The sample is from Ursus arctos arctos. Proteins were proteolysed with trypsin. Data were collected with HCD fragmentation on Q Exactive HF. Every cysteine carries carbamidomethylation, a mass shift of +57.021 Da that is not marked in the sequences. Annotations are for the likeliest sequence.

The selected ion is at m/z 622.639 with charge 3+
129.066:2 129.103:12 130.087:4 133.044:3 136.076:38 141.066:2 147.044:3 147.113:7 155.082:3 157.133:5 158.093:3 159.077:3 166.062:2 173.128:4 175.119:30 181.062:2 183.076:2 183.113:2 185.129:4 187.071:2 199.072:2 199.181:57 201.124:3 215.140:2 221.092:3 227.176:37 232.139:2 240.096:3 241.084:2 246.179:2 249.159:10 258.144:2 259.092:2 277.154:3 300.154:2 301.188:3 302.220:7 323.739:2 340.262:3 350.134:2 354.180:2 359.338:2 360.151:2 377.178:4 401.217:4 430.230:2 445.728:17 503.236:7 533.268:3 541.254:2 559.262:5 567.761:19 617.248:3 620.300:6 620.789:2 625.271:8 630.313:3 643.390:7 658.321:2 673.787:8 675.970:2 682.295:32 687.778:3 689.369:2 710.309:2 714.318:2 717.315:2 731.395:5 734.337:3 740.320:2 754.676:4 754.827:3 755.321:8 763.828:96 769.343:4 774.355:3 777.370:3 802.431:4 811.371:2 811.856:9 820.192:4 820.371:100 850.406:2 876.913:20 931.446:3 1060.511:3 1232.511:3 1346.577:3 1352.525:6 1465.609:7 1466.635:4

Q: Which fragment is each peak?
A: 175.119 (y1 +R); 377.178 (y3 +SD); 533.268 (y5 +GV); 620.300 (y6 +S); 734.337 (y7 +N); 445.728 (y8²⁺ +R); 503.236 (y9²⁺ +N[+0.9840]); 567.761 (y10²⁺ +E); 625.271 (y11²⁺ +D); 682.295 (y12²⁺ +N); 763.828 (y13²⁺ +Y); 820.371 (y14²⁺ +I); 876.913 (y15²⁺ +L); 227.176 (b2 +LL); 340.262 (b3 +I); 158.093 (y1-NH3); 360.151 (y3-NH3); 717.315 (y7-NH3); 1232.511 (y11-NH3); 673.787 (y12-NH3²⁺); 754.827 (y13-H2O²⁺); 755.321 (y13-NH3²⁺); 811.371 (y14-H2O²⁺); 811.856 (y14-NH3²⁺); 658.321 (b11-H2O²⁺); 199.181 (a2); 249.159 (int IY-CO); 277.154 (int IY); 136.076 (imm Y)

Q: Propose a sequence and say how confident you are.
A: LLIYNDEN[+0.9840]RNSGVSDR (prob. 95%)

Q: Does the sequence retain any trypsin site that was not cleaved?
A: 1; cleavage was missed after R9.

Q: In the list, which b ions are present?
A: b2 and b3.

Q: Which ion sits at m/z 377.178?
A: m/z 377.178 is identified as y3, representing the last 3 residues (SDR), charge 1+.

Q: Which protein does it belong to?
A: Ig-like domain-containing protein (A0A452QJG8, Ursus americanus), residues 72 to 87.